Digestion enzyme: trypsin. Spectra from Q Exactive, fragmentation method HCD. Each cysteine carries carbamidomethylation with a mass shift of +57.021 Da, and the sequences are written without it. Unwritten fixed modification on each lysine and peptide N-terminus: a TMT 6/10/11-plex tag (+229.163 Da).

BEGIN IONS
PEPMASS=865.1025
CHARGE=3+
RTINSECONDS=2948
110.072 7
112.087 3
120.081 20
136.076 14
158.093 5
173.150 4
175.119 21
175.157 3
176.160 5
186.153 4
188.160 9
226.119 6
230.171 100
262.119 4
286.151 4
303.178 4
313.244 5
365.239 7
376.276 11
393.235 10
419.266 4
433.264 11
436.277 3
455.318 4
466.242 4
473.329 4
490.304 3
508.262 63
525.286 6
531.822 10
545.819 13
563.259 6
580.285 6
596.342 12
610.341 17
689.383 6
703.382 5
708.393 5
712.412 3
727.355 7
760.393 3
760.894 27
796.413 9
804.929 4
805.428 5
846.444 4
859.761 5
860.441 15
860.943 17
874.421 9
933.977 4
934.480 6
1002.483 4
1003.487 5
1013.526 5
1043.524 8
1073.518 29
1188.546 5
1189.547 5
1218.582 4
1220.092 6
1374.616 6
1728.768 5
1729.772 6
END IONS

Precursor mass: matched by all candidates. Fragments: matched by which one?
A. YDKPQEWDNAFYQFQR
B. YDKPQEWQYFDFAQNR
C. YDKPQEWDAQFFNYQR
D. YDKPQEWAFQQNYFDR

YDKPQEWDAQFFNYQR, labeled C. The b and y ion matches total 14 for A, 11 for B, 22 for C and 11 for D.

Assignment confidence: 99%
Identified fragments:
m/z 175.119: y(1)
m/z 303.178: y(2)
m/z 466.242: y(3)
m/z 580.285: y(4)
m/z 727.355: y(5)
m/z 874.421: y(6)
m/z 1002.483: y(7)
m/z 1073.518: y(8)
m/z 1188.546: y(9)
m/z 1374.616: y(10)
m/z 1728.768: y(13)
m/z 1043.524: y(14)^2
m/z 393.235: b(1)
m/z 508.262: b(2)
m/z 433.264: b(3)^2
m/z 545.819: b(5)^2
m/z 610.341: b(6)^2
m/z 703.382: b(7)^2
m/z 760.894: b(8)^2
m/z 796.413: b(9)^2
m/z 860.441: b(10)^2
m/z 933.977: b(11)^2
m/z 158.093: y(1)-17
m/z 286.151: y(2)-17
m/z 563.259: y(4)-17
m/z 365.239: a(1)
m/z 226.119: int(PQ)
m/z 262.119: int(FN)
m/z 455.318: int(KP)
m/z 112.087: imm R-17
m/z 120.081: imm F
m/z 136.076: imm Y
m/z 230.171: cleaved tag
m/z 860.943: b(10)^2 M+1
m/z 934.480: b(11)^2 M+1
m/z 1189.547: y(9) M+1
m/z 1729.772: y(13) M+1